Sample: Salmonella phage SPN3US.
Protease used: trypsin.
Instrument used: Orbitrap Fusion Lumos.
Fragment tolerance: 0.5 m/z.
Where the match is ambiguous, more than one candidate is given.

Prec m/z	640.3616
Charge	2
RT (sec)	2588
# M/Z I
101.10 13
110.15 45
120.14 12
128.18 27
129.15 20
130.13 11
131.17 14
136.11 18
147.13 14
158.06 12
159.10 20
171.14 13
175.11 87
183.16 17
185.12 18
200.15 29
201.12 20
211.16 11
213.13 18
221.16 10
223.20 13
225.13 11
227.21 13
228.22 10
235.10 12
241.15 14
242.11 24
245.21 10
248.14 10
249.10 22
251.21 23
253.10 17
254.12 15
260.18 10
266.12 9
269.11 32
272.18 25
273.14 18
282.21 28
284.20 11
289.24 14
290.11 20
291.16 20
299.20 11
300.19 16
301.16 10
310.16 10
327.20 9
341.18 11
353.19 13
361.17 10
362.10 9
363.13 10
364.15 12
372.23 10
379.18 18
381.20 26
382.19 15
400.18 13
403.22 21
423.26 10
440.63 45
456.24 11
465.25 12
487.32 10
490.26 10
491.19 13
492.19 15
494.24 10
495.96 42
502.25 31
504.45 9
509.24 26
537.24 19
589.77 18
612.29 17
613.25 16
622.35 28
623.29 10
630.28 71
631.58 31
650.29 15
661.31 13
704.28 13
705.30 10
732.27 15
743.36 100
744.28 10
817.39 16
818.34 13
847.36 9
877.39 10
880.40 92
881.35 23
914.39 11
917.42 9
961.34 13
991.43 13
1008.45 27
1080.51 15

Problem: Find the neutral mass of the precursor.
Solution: 1278.709 Da, found by subtracting 1.00728 from the m/z and multiplying the difference by 2.

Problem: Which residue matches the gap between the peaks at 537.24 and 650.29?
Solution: The observed gap, 113.05, agrees with the residue mass of leucine or isoleucine (L/I), 113.08.

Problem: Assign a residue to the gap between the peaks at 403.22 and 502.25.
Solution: gap=99.03; residue=valine (V); residue mass=99.07

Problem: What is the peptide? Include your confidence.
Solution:
  TGLQHLQVIDR (prob. 99%)

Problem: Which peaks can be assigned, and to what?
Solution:
- immonium H, 110.15
- y1-NH3, 158.06
- b2, 159.10
- y1, 175.11
- b5^2, 269.11
- b3, 272.18
- y2, 290.11
- y6^2 or a4, 372.23
- b4, 400.18
- y3, 403.22
- y7^2, 440.63
- b9^2 or y8-H2O^2, 495.96
- y4, 502.25
- b5, 537.24
- y5-H2O, 612.29
- y5, 630.28
- precursor-H2O^2, 631.58
- b6, 650.29
- y6, 743.36
- y6 isotope, 744.28
- b8, 877.39
- y7, 880.40
- y7 isotope, 881.35
- y8-NH3, 991.43
- y8, 1008.45

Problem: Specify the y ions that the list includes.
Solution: y1, y2, y3, y4, y5, y6, y7 and y8.